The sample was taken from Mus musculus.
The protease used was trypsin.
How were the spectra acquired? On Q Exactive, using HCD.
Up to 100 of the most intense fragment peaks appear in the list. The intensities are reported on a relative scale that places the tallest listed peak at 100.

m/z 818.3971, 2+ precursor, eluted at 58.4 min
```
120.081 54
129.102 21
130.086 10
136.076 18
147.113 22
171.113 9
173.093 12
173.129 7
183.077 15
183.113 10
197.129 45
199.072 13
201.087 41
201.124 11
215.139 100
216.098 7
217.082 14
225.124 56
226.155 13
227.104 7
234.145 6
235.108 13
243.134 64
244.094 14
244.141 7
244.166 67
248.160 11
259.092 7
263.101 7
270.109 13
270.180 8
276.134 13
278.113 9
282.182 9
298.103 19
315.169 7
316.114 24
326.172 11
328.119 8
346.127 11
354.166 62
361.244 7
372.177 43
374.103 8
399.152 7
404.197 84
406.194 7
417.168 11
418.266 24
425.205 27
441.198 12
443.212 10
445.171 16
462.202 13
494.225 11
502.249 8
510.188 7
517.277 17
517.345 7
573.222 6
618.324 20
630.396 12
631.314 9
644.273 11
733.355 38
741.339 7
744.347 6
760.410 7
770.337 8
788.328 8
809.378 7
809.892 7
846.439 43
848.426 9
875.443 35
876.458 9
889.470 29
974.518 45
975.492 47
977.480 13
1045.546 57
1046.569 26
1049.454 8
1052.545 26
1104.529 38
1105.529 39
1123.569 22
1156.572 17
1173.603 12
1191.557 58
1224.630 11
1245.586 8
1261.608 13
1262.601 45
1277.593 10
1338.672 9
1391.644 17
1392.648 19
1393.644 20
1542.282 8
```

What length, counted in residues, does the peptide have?
The peptide has 15 residues.

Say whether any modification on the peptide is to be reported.
No modification to report.

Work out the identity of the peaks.
120.081 = Imm-F, 129.102 = y1-H2O, 130.086 = y1-NH3, 147.113 = y1, 173.093 = a2, 183.077 = b2-H2O, 201.087 = b2, 248.160 = y2, 270.180 = int. VGL, 298.103 = b3-H2O, 316.114 = b3, 361.244 = y3, 418.266 = y4, 445.171 = b4-H2O, 573.222 = b5-H2O, 644.273 = b6-H2O, 760.410 = y7, 809.378 = precursor-H2O 2+, 809.892 = precursor-NH3 2+, 875.443 = y8, 974.518 = y9, 1045.546 = y10, 1156.572 = y11-NH3, 1173.603 = y11

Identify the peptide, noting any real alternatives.
EADFQAVDNEVGLTK
Probability correct: 99%
Other candidates: nothing close

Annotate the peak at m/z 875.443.
m/z 875.443 is labelled y8, which refers to the last 8 residues (DNEVGLTK), charge 1+.

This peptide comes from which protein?
STE20-like serine/threonine-protein kinase (Slk, O54988), residues 506 to 520.